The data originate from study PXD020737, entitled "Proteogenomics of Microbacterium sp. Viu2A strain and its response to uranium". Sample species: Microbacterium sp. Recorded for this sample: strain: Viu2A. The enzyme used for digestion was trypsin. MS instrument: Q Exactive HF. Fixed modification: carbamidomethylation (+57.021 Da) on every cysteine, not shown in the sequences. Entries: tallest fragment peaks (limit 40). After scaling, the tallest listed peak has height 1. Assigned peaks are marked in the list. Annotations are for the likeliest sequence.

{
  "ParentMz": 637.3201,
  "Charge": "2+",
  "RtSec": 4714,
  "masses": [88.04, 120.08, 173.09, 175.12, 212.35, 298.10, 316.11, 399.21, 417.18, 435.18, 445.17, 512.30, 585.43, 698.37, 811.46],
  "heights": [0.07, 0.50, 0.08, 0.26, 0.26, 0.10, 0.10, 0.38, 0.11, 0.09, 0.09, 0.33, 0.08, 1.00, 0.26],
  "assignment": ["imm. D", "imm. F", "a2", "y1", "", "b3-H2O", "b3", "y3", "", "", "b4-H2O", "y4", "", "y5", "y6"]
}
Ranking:
  EADFLWISHR	very strong, 99%
PTMs: none | Formula: C59H84N16O16 | Precursor error: +0.4 ppm | Backbone bonds with an ion: 6 of 9 | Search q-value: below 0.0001 | Residues whose order the peaks leave open: E1-D3, S8-H9